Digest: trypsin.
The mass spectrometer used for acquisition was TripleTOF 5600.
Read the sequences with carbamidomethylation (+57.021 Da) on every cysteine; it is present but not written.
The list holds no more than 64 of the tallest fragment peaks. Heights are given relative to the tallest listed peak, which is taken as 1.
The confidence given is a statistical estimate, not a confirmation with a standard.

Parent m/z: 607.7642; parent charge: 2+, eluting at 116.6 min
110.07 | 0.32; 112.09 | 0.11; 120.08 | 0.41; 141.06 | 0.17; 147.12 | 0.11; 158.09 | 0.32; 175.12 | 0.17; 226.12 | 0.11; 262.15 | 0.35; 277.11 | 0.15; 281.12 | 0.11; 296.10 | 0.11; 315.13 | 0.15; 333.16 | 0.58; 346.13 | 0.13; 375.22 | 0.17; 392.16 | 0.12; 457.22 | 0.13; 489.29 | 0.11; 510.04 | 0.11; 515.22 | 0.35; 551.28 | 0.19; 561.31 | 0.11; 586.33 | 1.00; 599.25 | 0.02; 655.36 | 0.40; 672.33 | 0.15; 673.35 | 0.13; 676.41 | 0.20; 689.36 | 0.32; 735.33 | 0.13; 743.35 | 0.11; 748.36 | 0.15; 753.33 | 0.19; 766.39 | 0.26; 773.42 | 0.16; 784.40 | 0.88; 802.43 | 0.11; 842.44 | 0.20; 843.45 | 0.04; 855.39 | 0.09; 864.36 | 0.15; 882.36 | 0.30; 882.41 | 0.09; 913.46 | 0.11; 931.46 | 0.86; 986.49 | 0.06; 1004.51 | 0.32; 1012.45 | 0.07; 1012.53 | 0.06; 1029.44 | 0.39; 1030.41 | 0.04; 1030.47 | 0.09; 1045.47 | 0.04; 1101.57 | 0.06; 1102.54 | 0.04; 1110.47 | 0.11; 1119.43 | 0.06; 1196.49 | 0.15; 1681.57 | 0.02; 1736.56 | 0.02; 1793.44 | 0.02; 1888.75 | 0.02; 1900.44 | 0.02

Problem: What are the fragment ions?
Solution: 262.15 (y2 +SR) | 586.33 (y5 +PNL) | 753.33 (y6 +S(ph)) | 882.36 (y7 +E) | 1029.44 (y8 +F) | 515.22 (y8²⁺) | 333.16 (b3 +NAF) | 655.36 (y6-H3PO4) | 735.33 (y6-H2O) | 784.40 (y7-H3PO4) | 864.36 (y7-H2O) | 931.46 (y8-H3PO4) | 855.39 (b8-H3PO4) | 158.09 (a2) | 599.25 (p-NH3²⁺) | 112.09 (Imm-R-NH3) | 120.08 (Imm-F)

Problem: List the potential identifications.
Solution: NAFES(ph)PNLSR, 0.99

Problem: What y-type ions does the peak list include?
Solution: y2, y5, y6, y7 and y8.

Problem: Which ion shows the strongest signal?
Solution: m/z 586.33 represents y5, namely the last 5 residues (PNLSR), charge 1+.

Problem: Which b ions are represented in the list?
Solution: b3.

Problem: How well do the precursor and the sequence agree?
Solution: Against the calculated m/z of 607.7637, the error is +0.8 ppm.